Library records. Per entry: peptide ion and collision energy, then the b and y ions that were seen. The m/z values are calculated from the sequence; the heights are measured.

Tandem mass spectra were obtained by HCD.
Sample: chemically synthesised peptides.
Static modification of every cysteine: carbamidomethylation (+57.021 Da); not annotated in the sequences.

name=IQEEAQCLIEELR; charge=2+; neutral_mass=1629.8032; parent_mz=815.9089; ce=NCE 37
|| mass || Abund || annotation ||
|| 175.119 || 529 || y1+ ||
|| 242.150 || 799 || b2+ ||
|| 288.203 || 759 || y2+ ||
|| 371.193 || 240 || b3+ ||
|| 417.246 || 370 || y3+ ||
|| 500.235 || 50 || b4+ ||
|| 546.288 || 519 || y4+ ||
|| 571.272 || 40 || b5+ ||
|| 659.372 || 470 || y5+ ||
|| 699.331 || 10 || b6+ ||
|| 772.456 || 410 || y6+ ||
|| 932.487 || 779 || y7+ ||
|| 1060.546 || 529 || y8+ ||
|| 1131.583 || 779 || y9+ ||
|| 1260.625 || 519 || y10+ ||
|| 1389.668 || 999 || y11+ ||
|| 1517.726 || 30 || y12+ ||

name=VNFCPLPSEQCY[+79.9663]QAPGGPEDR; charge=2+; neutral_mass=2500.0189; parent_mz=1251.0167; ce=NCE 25
|| mass || Abund || annotation ||
|| 175.119 || 40 || y1+ ||
|| 214.119 || 30 || b2+ ||
|| 290.146 || 30 || y2+ ||
|| 361.187 || 70 || b3+ ||
|| 516.241 || 70 || y4+ ||
|| 521.218 || 170 || b4+ ||
|| 573.263 || 50 || y5+ ||
|| 618.270 || 50 || b5+ ||
|| 630.284 || 40 || y6+ ||
|| 727.337 || 999 || y7+ ||
|| 731.354 || 420 || b6+ ||
|| 798.374 || 180 || y8+ ||
|| 828.407 || 20 || b7+ ||
|| 885.843 || 200 || y15++ ||
|| 915.439 || 30 || b8+ ||
|| 926.433 || 50 || y9+ ||
|| 990.911 || 749 || y17++ ||
|| 1044.482 || 30 || b9+ ||
|| 1070.927 || 350 || y18++ ||
|| 1144.461 || 260 || y19++ ||
|| 1169.462 || 40 || y10+ ||
|| 1172.541 || 50 || b10+ ||
|| 1201.483 || 50 || y20++ ||
|| 1329.493 || 50 || y11+ ||
|| 1332.571 || 20 || b11+ ||
|| 1586.594 || 20 || y13+ ||
|| 1673.626 || 20 || y14+ ||
|| 1770.679 || 190 || y15+ ||
|| 1774.696 || 80 || b14+ ||

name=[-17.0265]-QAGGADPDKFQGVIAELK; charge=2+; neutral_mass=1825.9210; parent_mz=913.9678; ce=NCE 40
|| mass || Abund || annotation ||
|| 147.113 || 729 || y1+ ||
|| 183.076 || 120 || b2+ ||
|| 240.098 || 150 || b3+ ||
|| 260.197 || 739 || y2+ ||
|| 297.119 || 999 || b4+ ||
|| 368.156 || 390 || b5+ ||
|| 389.239 || 150 || y3+ ||
|| 460.277 || 410 || y4+ ||
|| 483.183 || 280 || b6+ ||
|| 549.746 || 40 || b11++ ||
|| 566.840 || 40 || y10++ ||
|| 573.361 || 190 || y5+ ||
|| 578.257 || 170 || b12++ ||
|| 672.429 || 30 || y6+ ||
|| 672.880 || 40 || y12++ ||
|| 729.451 || 200 || y7+ ||
|| 823.358 || 40 || b9+ ||
|| 857.509 || 120 || y8+ ||
|| 970.427 || 140 || b10+ ||
|| 1004.578 || 130 || y9+ ||
|| 1098.485 || 90 || b11+ ||
|| 1132.672 || 40 || y10+ ||
|| 1155.506 || 220 || b12+ ||
|| 1247.699 || 30 || y11+ ||
|| 1254.575 || 60 || b13+ ||
|| 1344.752 || 50 || y12+ ||